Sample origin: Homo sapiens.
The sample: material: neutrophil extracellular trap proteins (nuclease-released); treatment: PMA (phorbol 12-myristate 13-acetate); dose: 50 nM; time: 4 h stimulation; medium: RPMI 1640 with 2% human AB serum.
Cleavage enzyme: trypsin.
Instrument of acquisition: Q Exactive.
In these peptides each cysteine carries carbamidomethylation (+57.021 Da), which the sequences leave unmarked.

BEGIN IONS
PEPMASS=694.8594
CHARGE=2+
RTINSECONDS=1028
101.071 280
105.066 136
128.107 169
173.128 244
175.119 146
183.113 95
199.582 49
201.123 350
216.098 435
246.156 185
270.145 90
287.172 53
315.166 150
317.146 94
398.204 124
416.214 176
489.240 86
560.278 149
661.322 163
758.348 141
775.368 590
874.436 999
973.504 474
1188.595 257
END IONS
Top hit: VTSQVVNTANEAR 99%
PTMs: none
Chemical formula: C56H97N19O22
Precursor mass error: -0.9 ppm
Share of listed intensity explained: 93%
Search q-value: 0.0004
Protein: Inter-alpha-trypsin inhibitor heavy chain H1 (ITIH1, P19827)
Taxon: Homo sapiens
Measured neutral mass: 1387.704 Da
Cleavage: one end was not made by the enzyme
Stretches of unproven order: V1-T2, S3-Q4, N10-E11
Annotated peaks: 101.071 (imm Q); 173.128 (a2); 175.119 (y1); 183.113 (b2-18); 201.123 (b2); 216.098 (internal SQ); 246.156 (y2); 270.145 (b3-18); 315.166 (internal SQV); 317.146 (internal TSQ); 398.204 (b4-18); 416.214 (b4); 489.240 (y4); 560.278 (y5); 661.322 (y6); 758.348 (y7-17); 775.368 (y7); 874.436 (y8); 973.504 (y9); 1188.595 (y11)